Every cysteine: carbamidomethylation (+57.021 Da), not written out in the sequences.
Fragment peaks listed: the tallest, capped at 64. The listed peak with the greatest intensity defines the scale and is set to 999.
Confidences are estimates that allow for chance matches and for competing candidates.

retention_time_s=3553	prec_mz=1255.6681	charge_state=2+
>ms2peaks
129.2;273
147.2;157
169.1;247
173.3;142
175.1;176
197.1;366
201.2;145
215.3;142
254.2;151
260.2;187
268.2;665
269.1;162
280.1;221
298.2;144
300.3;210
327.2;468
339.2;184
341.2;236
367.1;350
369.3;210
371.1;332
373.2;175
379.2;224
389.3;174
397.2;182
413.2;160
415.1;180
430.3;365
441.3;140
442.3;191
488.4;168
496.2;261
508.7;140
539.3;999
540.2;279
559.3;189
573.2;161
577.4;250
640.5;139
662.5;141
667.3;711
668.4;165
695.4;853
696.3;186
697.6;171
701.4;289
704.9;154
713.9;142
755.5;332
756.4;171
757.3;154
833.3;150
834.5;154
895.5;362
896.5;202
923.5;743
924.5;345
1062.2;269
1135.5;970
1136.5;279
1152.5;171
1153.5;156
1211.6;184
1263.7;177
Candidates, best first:
1. LGRPDGVPMPDKYSLEPVAVELK 99%
PTMs: none
Chemical formula: C113H184N28O34S
Mass error: -1.4 ppm
Bonds covered: 12 of 22
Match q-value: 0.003
Protein match: Phosphoglycerate kinase 1 (PGK1, P00558)
Measured neutral mass: 2509.322 Da
Stretches of unproven order: L1-R3, P4-D5, G6-V7, P8-M9, P10-D11, Y13-E16, P17-V18
Annotation:
147.2: y(1)
260.2: y(2)
389.3: y(3)
488.4: y(4)
559.3: y(5)
755.5: y(7)
327.2: b(3)
539.3: b(5)
695.4: b(7)
923.5: b(9)
1135.5: b(11)
1263.7: b(12)
895.5: a(9)
540.2: b(5) 13C
696.3: b(7) 13C
756.4: y(7) 13C
924.5: b(9) 13C
1136.5: b(11) 13C

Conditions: Derived from Homo sapiens. Sample details: run type: fraction series; strain: HCCLM3; material: cultured cells; health: hepatocellular carcinoma; medium: DMEM with 10% fetal bovine serum; extract: whole-cell lysate tryptic peptides, high-pH reversed-phase fractionated; fraction: 5. Digestion: trypsin. Acquisition: HCD on Q Exactive HF. Fragment masses are of low resolution, good to about 0.5 m/z.